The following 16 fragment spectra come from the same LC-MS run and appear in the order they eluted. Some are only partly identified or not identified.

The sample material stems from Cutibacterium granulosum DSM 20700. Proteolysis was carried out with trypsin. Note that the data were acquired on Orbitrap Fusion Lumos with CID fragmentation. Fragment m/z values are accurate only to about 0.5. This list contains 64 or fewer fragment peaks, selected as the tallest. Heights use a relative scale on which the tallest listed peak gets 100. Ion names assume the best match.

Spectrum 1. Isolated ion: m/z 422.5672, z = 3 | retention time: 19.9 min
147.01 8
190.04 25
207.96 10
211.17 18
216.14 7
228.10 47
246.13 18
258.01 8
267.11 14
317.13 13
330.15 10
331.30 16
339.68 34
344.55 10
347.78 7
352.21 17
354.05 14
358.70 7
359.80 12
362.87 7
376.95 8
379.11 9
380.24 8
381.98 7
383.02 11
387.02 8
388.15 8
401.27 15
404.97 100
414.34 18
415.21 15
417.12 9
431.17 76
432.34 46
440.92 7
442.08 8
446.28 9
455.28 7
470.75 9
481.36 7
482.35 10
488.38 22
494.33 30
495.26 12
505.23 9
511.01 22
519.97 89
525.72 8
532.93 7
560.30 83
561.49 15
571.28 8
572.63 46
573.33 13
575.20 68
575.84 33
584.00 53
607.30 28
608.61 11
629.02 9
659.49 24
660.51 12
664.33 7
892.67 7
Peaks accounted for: y1 (147.01), b2 (228.10), y6^2+ (330.15), y7^2+ (387.02), y8^2+ (455.28), b4 (494.33), b4 isotope (495.26), y9^2+ (519.97), y5 or b10^2+ (560.30), y10^2+ (584.00), b5 (607.30), y6 (659.49), y6 isotope (660.51)
Likeliest peptide: VQEHLVGEVQK
Certainty: 0.98
Mods: none | Calculated monoisotopic mass: 1264.6776 Da | Mass error: +1.8 ppm

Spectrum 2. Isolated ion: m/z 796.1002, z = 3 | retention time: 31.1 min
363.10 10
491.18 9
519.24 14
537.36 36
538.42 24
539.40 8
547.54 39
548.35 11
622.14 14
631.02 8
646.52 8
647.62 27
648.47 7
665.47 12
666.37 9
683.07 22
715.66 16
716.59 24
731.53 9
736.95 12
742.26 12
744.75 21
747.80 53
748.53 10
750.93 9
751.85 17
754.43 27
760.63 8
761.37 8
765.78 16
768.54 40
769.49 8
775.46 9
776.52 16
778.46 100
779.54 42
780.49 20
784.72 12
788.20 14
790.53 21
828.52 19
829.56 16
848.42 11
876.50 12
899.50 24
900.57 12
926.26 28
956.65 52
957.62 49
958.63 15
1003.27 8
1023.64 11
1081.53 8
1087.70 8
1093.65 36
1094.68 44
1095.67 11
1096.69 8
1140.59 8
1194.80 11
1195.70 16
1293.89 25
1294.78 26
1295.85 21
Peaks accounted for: y5 (537.36), y10^2+ (547.54), b12^2+ (647.62), y6 (665.47), b14^2+ (744.75), b21^3+ (747.80), b7 (775.46), y7 (828.52), b8 (876.50), y8 (899.50), y8 isotope (900.57), y9 (956.65), b9 (1023.64), y10 (1093.65), b11 (1194.80)
Likeliest peptide: GRYITALTFGNVHGAYKPGHVK
Certainty: 0.90
Mods: none | Calculated monoisotopic mass: 2385.2706 Da | Mass error: +3.4 ppm

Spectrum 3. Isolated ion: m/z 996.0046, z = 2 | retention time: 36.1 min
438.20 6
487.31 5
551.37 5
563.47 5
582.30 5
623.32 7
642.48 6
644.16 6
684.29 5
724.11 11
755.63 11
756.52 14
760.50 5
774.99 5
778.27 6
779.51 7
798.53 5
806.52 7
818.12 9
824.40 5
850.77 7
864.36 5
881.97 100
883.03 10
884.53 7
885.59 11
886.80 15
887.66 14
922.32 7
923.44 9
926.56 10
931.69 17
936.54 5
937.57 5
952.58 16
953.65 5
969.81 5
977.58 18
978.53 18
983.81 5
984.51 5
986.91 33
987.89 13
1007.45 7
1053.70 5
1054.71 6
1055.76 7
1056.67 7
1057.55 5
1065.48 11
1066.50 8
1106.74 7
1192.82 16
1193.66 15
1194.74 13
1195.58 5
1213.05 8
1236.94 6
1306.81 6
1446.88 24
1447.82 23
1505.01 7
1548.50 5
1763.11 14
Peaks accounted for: y5 (563.47), b6 (642.48), y13^2+ (724.11), b7 (779.51), y7-H2O (806.52), y7 (824.40), b8 (926.56), y9 (952.58), y9 isotope (953.65), parent-H2O^2+ (986.91), y10 (1065.48), y10 isotope (1066.50), y13 (1446.88), y13 isotope (1447.82)
Likeliest peptide: VASWTPHFIGANFAHHAK
Certainty: 0.99
Mods: none | Calculated monoisotopic mass: 1989.9962 Da | Mass error: -0.8 ppm

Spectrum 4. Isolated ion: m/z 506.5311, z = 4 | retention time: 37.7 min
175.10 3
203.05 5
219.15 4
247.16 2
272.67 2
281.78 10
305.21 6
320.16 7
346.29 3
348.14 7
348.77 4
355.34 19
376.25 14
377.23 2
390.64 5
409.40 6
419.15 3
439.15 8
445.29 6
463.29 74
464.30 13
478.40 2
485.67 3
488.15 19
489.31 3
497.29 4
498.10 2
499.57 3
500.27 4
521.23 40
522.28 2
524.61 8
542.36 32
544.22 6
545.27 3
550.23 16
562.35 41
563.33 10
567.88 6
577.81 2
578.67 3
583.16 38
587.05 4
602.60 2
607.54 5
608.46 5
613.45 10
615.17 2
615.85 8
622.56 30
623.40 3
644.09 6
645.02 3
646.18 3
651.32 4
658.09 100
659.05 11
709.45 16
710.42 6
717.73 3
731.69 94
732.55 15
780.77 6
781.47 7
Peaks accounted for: y6^2+ (281.78), y3 (305.21), y7^2+ (355.34), y4 (376.25), y4 isotope (377.23), b13^3+ (439.15), y5-H2O (445.29), y5 (463.29), y5 isotope (464.30), b14^3+ (488.15), b15^3+ (521.23), b16^3+ (550.23), y6 (562.35), y6 isotope (563.33), b12-H2O^2+ (613.45), b12^2+ (622.56), b13^2+ (658.09), y7 (709.45), y7 isotope (710.42), b14^2+ (731.69)
Likeliest peptide: ISALHPHITTTAAFVSATGK
Certainty: 0.99
Mods: none | Calculated monoisotopic mass: 2022.0898 Da | Mass error: +2.7 ppm

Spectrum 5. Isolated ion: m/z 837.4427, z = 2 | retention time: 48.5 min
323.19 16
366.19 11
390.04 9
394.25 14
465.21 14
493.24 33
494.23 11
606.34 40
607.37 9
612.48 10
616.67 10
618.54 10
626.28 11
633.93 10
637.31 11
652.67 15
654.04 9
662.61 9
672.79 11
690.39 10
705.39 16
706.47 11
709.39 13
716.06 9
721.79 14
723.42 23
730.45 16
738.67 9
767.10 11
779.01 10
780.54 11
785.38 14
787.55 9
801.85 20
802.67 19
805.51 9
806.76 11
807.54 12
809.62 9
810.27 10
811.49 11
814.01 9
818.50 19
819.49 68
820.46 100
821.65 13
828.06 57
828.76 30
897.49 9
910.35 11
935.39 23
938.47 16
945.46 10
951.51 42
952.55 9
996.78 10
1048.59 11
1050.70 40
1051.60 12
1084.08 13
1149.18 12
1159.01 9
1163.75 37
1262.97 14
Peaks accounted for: b3-H2O (323.19), b4-H2O (394.25), b5-H2O (493.24), b6-H2O (606.34), b7-H2O or y7-H2O (705.39), y7 or b7 (723.42), b8-H2O (818.50), b8-NH3 (819.49), parent-H2O^2+ (828.06), y9 (951.51), y9 isotope (952.55), y10 (1050.70), y10 isotope (1051.60), y11 (1163.75)
Likeliest peptide: EPNAVLVIDTTGSTTR
Certainty: 0.90
Mods: none | Calculated monoisotopic mass: 1672.8632 Da | Mass error: +4.6 ppm

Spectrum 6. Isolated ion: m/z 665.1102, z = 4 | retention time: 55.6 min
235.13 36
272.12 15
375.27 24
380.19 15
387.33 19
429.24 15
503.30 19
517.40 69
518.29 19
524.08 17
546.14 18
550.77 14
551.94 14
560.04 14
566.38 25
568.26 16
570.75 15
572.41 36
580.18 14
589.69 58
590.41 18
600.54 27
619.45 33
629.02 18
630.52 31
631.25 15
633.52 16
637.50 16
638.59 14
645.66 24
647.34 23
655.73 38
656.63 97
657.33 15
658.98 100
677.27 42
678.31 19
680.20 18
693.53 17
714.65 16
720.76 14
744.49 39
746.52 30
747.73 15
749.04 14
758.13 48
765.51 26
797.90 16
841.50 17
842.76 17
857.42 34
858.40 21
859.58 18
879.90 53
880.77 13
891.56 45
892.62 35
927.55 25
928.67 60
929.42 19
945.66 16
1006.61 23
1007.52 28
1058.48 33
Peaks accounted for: b6^2+ (387.33), y5 (517.40), y5 isotope (518.29), y10^2+ (572.41), b10^2+ (600.54), y6 (630.52), b11^2+ (693.53), b17^3+ (714.65), y7 (744.49), b12^2+ (758.13), y8 (891.56), y9 (1006.61)
Likeliest peptide: RRPLHIAIQNWEHDFNIGSVVR
Certainty: 0.90
Mods: none | Calculated monoisotopic mass: 2656.4099 Da | Mass error: +0.7 ppm

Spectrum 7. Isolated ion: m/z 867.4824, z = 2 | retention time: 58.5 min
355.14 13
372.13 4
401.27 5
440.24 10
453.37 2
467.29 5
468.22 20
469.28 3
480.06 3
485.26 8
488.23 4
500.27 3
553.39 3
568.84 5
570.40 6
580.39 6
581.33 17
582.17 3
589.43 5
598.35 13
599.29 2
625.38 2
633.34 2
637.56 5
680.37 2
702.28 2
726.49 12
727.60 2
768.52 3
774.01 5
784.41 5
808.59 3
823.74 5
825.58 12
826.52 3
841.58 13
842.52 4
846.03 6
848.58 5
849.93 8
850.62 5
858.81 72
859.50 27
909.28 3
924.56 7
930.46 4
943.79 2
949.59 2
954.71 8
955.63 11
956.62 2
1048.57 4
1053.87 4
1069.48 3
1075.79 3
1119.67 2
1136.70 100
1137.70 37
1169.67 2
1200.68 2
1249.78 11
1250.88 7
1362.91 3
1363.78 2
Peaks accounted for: b3-NH3 (355.14), b3 (372.13), y3 (401.27), b4-H2O (467.29), b4-NH3 (468.22), b4-NH3 isotope (469.28), b4 (485.26), y4 (488.23), y10^2+ (568.84), a5 (570.40), b5-H2O (580.39), b5-NH3 (581.33), b5-NH3 isotope (582.17), y5 (589.43), b5 (598.35), b5 isotope (599.29), y11^2+ (625.38), y6 (726.49), y6 isotope (727.60), y7-NH3 (808.59), y7 (825.58), y7 isotope (826.52), parent-H2O^2+ (858.81), y8 (924.56), y10-NH3 (1119.67), y10 (1136.70), y10 isotope (1137.70), y11 (1249.78), y11 isotope (1250.88), y12 (1362.91), y12 isotope (1363.78)
Likeliest peptide: QENLLPDVVHTSLLR
Certainty: 0.99
Mods: none | Calculated monoisotopic mass: 1732.9472 Da | Mass error: +1.8 ppm

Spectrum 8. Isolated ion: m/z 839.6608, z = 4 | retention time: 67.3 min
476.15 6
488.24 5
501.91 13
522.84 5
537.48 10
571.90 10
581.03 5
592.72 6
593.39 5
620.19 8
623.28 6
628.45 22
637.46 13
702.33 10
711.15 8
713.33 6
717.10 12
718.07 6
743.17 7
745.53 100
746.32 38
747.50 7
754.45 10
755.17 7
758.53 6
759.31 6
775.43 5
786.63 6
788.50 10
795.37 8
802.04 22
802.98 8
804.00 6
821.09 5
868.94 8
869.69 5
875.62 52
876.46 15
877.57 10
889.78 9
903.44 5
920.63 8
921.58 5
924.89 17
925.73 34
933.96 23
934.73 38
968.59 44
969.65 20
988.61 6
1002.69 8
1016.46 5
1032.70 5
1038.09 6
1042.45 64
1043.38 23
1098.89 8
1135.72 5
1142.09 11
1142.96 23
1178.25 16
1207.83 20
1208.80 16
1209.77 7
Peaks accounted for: b10^2+ (501.91), b11^2+ (537.48), b13^2+ (637.46), b14^2+ (711.15), y12^2+ (717.10), y13^2+ or b15-H2O^2+ (745.53), b15^2+ (754.45), y14^2+ (802.04), y15^2+ (875.62), b18^2+ (933.96), y17^2+ (968.59), b10 (1002.69), b20^2+ or y18^2+ (1042.45), y20^2+ (1142.09)
Likeliest peptide: AGVPHQINNAASLFSVFLGC[+57.0215]EQPVHDYEGAK
Certainty: 0.90
Mods: carbamidomethylation on C20 | Calculated monoisotopic mass: 3354.6092 Da | Mass error: +1.5 ppm

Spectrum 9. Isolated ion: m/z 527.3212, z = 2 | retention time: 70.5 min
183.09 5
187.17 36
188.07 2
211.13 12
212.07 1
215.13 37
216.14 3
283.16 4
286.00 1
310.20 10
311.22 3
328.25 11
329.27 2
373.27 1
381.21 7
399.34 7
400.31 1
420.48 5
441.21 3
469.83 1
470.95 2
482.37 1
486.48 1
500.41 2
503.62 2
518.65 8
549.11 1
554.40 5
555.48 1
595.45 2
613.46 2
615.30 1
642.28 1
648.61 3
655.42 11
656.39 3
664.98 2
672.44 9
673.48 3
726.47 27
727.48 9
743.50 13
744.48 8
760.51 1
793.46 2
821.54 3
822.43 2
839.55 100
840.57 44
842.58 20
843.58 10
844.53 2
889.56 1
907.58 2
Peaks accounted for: a2 (187.17), b2 (215.13), b3-H2O (310.20), b3 (328.25), b4-H2O (381.21), b4 (399.34), b4 isotope (400.31), y7^2+ (420.48), y3 (441.21), y4 (554.40), y4 isotope (555.48), b6-H2O (595.45), b6 (613.46), y5 (655.42), y5 isotope (656.39), y6 (726.47), y6 isotope (727.48), b7-NH3 (743.50), b7-NH3 isotope (744.48), b7 (760.51), y7-H2O (821.54), y7-H2O isotope (822.43), y7 (839.55), y7 isotope (840.57), b8 (907.58)
Likeliest peptide: TLLATLFFK
Certainty: 0.99
Mods: none | Calculated monoisotopic mass: 1052.6270 Da | Mass error: +0.8 ppm

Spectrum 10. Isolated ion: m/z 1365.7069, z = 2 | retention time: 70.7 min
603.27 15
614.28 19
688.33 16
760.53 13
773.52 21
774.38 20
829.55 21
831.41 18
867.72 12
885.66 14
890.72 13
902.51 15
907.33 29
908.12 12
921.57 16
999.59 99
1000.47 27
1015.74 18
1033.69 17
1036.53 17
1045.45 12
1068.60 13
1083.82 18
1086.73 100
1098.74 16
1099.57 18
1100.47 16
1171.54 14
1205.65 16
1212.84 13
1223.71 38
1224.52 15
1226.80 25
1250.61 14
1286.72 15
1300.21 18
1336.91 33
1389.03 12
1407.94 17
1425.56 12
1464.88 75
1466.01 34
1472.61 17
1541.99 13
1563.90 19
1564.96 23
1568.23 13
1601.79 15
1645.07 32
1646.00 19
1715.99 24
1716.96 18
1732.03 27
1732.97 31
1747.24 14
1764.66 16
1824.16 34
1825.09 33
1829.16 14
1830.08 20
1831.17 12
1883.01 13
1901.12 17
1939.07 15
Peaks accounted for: y9-NH3 (885.66), y9 (902.51), b10 (907.33), y10 (999.59), y10 isotope (1000.47), b11-H2O (1036.53), y11-H2O (1068.60), y11 (1086.73), y12-H2O (1205.65), y12 (1223.71), y12 isotope (1224.52), y13 (1336.91), y14 (1407.94), y15 (1464.88), y15 isotope (1466.01), y16 (1563.90), y16 isotope (1564.96), b17 (1645.07), b17 isotope (1646.00), b18 (1732.03), b18 isotope (1732.97), y18 (1824.16), y18 isotope (1825.09), b19 (1829.16), y19 (1939.07)
Likeliest peptide: IFSGTGGATDFLVGALHSPGGQALVAMR
Certainty: 0.90
Mods: none | Calculated monoisotopic mass: 2729.3959 Da | Mass error: +1.2 ppm

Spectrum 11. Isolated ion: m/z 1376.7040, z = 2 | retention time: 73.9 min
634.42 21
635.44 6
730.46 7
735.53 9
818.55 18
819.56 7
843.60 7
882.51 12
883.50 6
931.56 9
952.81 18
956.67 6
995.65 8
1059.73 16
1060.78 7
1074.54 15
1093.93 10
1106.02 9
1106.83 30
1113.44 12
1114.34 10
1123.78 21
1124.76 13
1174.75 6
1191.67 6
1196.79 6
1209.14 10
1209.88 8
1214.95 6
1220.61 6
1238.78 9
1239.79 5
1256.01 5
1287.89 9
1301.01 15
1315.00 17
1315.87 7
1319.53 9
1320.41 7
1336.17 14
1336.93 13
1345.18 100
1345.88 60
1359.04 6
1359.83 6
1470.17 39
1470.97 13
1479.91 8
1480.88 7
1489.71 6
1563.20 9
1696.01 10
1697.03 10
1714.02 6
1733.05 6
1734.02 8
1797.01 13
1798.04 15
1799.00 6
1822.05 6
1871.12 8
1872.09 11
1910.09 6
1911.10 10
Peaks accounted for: y5 (634.42), y5 isotope (635.44), b7 (730.46), y6 (735.53), b8 (843.60), y7 (882.51), y7 isotope (883.50), b9 (956.67), y8 (995.65), y9 (1123.78), y9 isotope (1124.76), y10 (1238.78), y10 isotope (1239.79), y23^2+ (1319.53), y12 (1479.91), y12 isotope (1480.88), y14 (1696.01), y14 isotope (1697.03), y15 (1797.01), y15 isotope (1798.04), b17 (1871.12), b17 isotope (1872.09), y16 (1910.09)
Likeliest peptide: DVVIDMGLLTSEQLDKIM[+15.9949]TPQSFR
Certainty: 0.99
Mods: oxidation on M18 | Calculated monoisotopic mass: 2751.3823 Da | Mass error: +4.0 ppm

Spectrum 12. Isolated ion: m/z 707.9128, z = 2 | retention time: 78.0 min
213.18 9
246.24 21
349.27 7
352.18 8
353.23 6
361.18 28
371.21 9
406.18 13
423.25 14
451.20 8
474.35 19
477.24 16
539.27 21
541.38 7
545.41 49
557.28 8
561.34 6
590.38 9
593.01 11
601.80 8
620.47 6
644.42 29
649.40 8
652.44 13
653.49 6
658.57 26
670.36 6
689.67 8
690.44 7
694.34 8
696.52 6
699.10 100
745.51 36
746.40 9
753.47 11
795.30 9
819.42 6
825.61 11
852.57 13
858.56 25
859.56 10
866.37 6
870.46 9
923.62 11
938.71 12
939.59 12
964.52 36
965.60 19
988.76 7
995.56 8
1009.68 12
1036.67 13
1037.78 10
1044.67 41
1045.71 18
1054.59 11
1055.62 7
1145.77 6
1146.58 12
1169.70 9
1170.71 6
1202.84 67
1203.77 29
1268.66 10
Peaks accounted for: b2 (213.18), y2 (246.24), y3 (361.18), b4 (371.21), y4 (474.35), b6-H2O (539.27), y5 (545.41), b6 (557.28), y12-H2O^2+ (593.01), y12^2+ (601.80), y6 (644.42), y13-H2O^2+ (649.40), b7-H2O (652.44), b7-H2O isotope (653.49), y13^2+ (658.57), b7 (670.36), parent-H2O^2+ (699.10), y7 (745.51), y7 isotope (746.40), b8-H2O (753.47), b9-H2O (852.57), y8 (858.56), y8 isotope (859.56), b9 (870.46), b10-H2O (923.62), b11-H2O (1036.67), b11-H2O isotope (1037.78), y10 (1044.67), y10 isotope (1045.71), b11 (1054.59), b11 isotope (1055.62), y11 (1145.77), b12 (1169.70), b12 isotope (1170.71), y12 (1202.84), y12 isotope (1203.77), b13 (1268.66)
Likeliest peptide: VLGTGELTVALDVK
Certainty: 0.99
Mods: none | Calculated monoisotopic mass: 1413.8079 Da | Mass error: +2.2 ppm

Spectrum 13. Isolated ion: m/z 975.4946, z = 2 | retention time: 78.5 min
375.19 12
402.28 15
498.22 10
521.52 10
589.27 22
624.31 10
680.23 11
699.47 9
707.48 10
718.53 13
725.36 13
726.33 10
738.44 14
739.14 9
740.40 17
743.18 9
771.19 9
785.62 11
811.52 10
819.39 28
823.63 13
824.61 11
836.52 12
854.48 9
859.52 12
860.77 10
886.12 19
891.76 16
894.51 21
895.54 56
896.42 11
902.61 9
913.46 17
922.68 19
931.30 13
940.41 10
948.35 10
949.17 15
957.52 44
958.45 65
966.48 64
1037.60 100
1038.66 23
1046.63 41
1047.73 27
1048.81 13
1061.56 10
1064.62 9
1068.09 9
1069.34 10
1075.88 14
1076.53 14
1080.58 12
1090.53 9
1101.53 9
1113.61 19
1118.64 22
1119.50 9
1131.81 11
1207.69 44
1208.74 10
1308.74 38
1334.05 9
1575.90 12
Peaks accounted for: y3 (375.19), y5 (589.27), b6-H2O (624.31), y6 (718.53), b7-H2O (725.36), b7 (743.18), y7 (819.39), b9-H2O (895.54), b9-H2O isotope (896.42), b9 (913.46), y9 (1037.60), y9 isotope (1038.66), b11-H2O (1113.61), b11 (1131.81), y11 (1207.69), y11 isotope (1208.74), y12 (1308.74), b15 (1575.90)
Likeliest peptide: ITIEGQTGIAFTEDVEAR
Certainty: 0.99
Mods: none | Calculated monoisotopic mass: 1948.9742 Da | Mass error: +0.2 ppm

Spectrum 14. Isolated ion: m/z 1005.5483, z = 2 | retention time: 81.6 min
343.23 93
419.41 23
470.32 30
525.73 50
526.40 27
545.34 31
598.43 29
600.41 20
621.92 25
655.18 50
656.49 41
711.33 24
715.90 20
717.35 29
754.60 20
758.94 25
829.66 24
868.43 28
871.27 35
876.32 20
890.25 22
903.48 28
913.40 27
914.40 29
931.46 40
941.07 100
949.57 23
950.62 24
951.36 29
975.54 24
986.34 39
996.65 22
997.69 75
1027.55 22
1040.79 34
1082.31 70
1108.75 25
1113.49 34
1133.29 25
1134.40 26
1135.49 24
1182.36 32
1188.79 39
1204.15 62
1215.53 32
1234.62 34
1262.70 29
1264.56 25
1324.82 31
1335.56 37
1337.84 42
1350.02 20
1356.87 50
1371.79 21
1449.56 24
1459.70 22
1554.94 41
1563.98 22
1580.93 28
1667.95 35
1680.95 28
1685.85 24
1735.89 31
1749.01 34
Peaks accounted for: y3 (343.23), y6 (656.49), y9 or b10 (913.40), parent-H2O^2+ (996.65), b17 (1554.94), b18 (1667.95)
Likeliest peptide: ADITGALASLLADAAEALPAR
Certainty: 0.60

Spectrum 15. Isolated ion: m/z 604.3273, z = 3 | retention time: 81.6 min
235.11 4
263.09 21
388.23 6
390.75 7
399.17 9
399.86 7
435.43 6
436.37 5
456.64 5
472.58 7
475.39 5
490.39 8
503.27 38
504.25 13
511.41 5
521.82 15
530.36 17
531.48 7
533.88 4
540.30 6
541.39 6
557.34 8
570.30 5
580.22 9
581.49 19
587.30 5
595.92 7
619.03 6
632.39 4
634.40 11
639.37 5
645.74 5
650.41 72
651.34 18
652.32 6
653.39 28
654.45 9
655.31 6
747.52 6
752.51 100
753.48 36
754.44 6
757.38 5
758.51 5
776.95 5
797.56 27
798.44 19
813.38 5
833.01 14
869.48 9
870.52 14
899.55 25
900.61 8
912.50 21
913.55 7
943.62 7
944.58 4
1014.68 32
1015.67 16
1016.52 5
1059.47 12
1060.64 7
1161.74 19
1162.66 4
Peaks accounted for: y3 (388.23), y6^2+ (399.17), y4 (503.27), y4 isotope (504.25), y8^2+ (530.36), b5 (540.30), y9^2+ (580.22), b10^2+ (581.49), y5-H2O (632.39), y5 (650.41), y5 isotope (651.34), b6 (653.39), b6 isotope (654.45), b7 (752.51), b7 isotope (753.48), y6 (797.56), b14^2+ (833.01), b8 (899.55), b8 isotope (900.61), y7 (912.50), y7 isotope (913.55), b9 (1014.68), b9 isotope (1015.67), y8 (1059.47), y8 isotope (1060.64), b10 (1161.74), b10 isotope (1162.66)
Likeliest peptide: LPLSEIVFDFFDQLK
Certainty: 0.99
Mods: none | Calculated monoisotopic mass: 1809.9553 Da | Mass error: +2.6 ppm

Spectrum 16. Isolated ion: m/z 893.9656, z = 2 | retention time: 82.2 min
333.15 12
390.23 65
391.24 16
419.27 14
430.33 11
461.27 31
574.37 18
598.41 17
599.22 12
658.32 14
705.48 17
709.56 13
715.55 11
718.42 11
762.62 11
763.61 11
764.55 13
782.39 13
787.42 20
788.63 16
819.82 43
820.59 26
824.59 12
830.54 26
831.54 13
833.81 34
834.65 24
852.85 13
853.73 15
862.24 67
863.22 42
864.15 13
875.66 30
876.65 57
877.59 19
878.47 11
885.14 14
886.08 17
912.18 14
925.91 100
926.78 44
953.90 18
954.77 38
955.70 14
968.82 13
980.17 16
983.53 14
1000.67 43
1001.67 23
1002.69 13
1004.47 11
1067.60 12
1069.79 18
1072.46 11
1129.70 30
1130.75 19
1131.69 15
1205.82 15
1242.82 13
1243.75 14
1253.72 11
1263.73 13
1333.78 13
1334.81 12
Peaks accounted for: y4 (430.33), b7 (658.32), y7 (715.55), b8 (787.42), y8 (830.54), y8 isotope (831.54), parent-H2O^2+ (885.14), y10 (1000.67), y10 isotope (1001.67), b11 (1072.46), y11 (1129.70), y11 isotope (1130.75), y12 (1242.82)
Likeliest peptide: VGAEGMLEGLDDAVIGLK
Certainty: 0.90
Mods: none | Calculated monoisotopic mass: 1785.9183 Da | Mass error: -0.9 ppm